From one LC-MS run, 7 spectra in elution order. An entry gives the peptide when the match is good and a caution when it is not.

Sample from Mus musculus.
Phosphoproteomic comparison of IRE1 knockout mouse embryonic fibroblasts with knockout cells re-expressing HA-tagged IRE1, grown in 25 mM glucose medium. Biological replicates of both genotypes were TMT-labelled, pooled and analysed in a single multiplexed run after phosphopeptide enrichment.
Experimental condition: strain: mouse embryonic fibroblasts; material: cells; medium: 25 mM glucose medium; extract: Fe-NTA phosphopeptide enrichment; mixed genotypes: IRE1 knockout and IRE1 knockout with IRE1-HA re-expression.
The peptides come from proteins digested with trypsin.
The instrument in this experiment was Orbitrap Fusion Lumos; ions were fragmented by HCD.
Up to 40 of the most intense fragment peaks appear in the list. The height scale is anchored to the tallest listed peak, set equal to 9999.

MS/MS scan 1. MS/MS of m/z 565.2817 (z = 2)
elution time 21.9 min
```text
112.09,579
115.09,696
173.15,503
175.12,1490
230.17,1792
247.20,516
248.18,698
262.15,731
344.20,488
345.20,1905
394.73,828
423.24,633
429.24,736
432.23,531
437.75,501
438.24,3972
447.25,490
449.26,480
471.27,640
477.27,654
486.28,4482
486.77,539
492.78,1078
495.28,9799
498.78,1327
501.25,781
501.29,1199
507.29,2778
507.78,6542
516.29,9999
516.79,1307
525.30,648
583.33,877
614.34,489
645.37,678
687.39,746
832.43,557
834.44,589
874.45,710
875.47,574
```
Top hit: [+229.1629]-DSS[+79.9663]LRSR, 65%; or [+229.1629]-DSSLRS[+79.9663]R, 30%
Fragment ions, taking the likeliest candidate: 112.09 [R-NH3 immonium] | 175.12 [y1] | 230.17 [whole tag] | 262.15 [y2] | 344.20 [y6-H3PO4^2] | 345.20 [b1] | 429.24 [b6-H3PO4^2] | 432.23 [b2] | 501.25 [b3-H3PO4] | 516.29 [precursor-H3PO4^2] | 614.34 [b4-H3PO4] | 687.39 [y6-H3PO4]

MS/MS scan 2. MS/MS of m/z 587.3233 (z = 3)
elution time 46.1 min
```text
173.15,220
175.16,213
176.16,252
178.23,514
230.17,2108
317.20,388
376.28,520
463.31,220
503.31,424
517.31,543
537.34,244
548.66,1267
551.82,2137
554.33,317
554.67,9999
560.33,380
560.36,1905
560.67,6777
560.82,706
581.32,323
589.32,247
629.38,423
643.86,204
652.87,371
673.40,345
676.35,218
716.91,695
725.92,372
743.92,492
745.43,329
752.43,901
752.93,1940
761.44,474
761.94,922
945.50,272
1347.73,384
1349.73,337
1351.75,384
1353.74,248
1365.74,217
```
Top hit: [+229.1629]-STGNSK[+229.1629]S[+79.9663]PSK[+229.1629], 99%
Fragment ions: 230.17 [whole tag] | 317.20 [b1] | 376.28 [y1] | 463.31 [y2] | 517.31 [b6^2] | 537.34 [y6-H3PO4^2] | 551.82 [b7-H3PO4^2] | 554.67 [precursor-H3PO4^3] | 560.36 [y3] | 581.32 [precursor-H2O^3] | 589.32 [b4] | 629.38 [y4-H3PO4] | 643.86 [b9-H3PO4^2] | 673.40 [y9-H3PO4^2] | 676.35 [b5]

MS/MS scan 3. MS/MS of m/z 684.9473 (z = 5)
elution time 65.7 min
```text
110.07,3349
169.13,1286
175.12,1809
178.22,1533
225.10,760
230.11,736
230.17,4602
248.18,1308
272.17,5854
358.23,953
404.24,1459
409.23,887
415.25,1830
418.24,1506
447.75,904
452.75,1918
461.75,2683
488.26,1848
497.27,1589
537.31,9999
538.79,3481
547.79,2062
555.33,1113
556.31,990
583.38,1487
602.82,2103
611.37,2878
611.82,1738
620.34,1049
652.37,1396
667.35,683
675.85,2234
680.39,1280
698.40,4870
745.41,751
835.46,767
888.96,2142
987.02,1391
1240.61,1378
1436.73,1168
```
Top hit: [+229.1629]-QGPVSHSATQQPVTADK[+229.1629]QQSHDPVS[+79.9663]PR, 95%
Fragment ions: 110.07 [H immonium] | 175.12 [y1] | 225.10 [SH internal] | 230.11 [TQ internal] | 230.17 [whole tag] | 272.17 [y2] | 358.23 [b1] | 409.23 [b6-H2O^2] | 415.25 [b2] | 418.24 [b6^2] | 452.75 [b7-H2O^2] | 461.75 [b7^2] | 488.26 [b8-H2O^2] | 497.27 [b8^2] | 537.31 [y5-H3PO4] | 538.79 [b9-H2O^2] | 547.79 [b9^2] | 583.38 [a4] | 602.82 [b10-H2O^2] | 611.37 [b4] | 611.82 [b10^2] | 667.35 [b11-NH3^2] | 675.85 [b11^2] | 680.39 [b5-H2O] | 698.40 [b5] | 745.41 [y11-H3PO4^2] | 835.46 [b6] | 888.96 [y14-H3PO4^2] | 987.02 [y16-H3PO4^2]

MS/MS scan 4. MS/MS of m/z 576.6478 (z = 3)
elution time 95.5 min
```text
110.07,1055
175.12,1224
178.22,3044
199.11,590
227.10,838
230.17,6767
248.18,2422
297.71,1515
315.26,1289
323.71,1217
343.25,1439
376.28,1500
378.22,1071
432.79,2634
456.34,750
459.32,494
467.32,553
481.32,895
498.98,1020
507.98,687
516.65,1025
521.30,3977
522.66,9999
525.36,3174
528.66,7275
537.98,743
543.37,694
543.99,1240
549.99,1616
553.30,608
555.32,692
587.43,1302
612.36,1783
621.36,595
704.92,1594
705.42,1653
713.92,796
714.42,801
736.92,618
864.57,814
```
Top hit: [+229.1629]-ILS[+79.9663]PNM[+15.9949]TNK[+229.1629]R, 70%; or [+229.1629]-ILSPNM[+15.9949]T[+79.9663]NK[+229.1629]R, 10%
Fragment ions, taking the likeliest candidate: 175.12 [y1] | 230.17 [whole tag] | 315.26 [a1] | 323.71 [y3^2] | 343.25 [b1] | 456.34 [b2] | 521.30 [y7-CH4SO^2] | 525.36 [b3-H3PO4] | 543.99 [precursor-H3PO4^3] | 553.30 [y7^2] | 555.32 [precursor-CH4SO^3]

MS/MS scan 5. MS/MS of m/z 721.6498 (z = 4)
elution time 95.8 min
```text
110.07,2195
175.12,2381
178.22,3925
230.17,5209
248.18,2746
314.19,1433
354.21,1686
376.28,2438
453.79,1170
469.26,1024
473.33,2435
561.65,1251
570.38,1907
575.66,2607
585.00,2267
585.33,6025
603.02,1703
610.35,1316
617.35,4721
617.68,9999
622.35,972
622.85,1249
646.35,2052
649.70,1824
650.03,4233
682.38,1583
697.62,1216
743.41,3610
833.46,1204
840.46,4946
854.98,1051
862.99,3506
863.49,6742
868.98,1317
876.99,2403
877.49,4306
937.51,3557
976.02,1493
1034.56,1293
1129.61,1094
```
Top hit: [+229.1629]-SGPRPPLPPDRPGAGAPPPPPPSTSVR, 90%
Fragment ions: 175.12 [y1] | 230.17 [whole tag] | 314.19 [b4^2] | 354.21 [b5-NH3^2] | 469.26 [y9^2] | 585.00 [b16^3] | 610.35 [b4-NH3] | 617.35 [b17^3] | 617.68 [b17^3 13C] | 622.35 [b10^2] | 622.85 [b10^2 13C] | 646.35 [y6] | 649.70 [b18^3] | 743.41 [y7] | 840.46 [y8] | 876.99 [b16^2] | 877.49 [b16^2 13C] | 937.51 [y9] | 1034.56 [y10]

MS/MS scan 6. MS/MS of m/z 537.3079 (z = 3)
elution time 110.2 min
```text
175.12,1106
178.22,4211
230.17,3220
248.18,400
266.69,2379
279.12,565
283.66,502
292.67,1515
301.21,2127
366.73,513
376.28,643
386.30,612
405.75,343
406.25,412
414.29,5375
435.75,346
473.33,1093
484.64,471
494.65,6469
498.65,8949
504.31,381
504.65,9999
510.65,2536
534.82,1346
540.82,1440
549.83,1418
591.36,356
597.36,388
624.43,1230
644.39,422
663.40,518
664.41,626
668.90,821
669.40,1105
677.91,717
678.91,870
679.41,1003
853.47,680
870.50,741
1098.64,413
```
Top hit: [+229.1629]-ALPLSS[+79.9663]AEK[+229.1629]R, 55%; or [+229.1629]-ALPLS[+79.9663]SAEK[+229.1629]R, 45%
Fragment ions, taking the likeliest candidate: 175.12 [y1] | 230.17 [whole tag] | 266.69 [y2^2] | 301.21 [b1] | 366.73 [y4^2] | 386.30 [a2] | 414.29 [b2] | 504.65 [precursor-H3PO4^3] | 549.83 [y8-H3PO4^2] | 624.43 [b4] | 644.39 [y3-NH3] | 1098.64 [y8-H3PO4]

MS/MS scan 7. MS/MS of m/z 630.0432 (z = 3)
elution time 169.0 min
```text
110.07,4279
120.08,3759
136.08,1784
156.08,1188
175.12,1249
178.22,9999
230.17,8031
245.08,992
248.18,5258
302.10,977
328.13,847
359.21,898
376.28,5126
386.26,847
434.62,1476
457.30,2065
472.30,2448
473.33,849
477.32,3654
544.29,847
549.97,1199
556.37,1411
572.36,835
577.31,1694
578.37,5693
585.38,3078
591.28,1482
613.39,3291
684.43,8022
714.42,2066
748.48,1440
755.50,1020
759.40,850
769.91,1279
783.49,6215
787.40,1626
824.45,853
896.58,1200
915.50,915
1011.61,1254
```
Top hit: [+229.1629]-QVVGAVIDEGLTTK[+229.1629], 99%
Fragment ions: 230.17 [whole tag] | 302.10 [DEG internal] | 376.28 [y1] | 457.30 [b2] | 477.32 [y2] | 556.37 [b3] | 578.37 [y3] | 613.39 [b4] | 684.43 [b5] | 748.48 [y5] | 755.50 [a6] | 783.49 [b6] | 896.58 [b7] | 1011.61 [b8]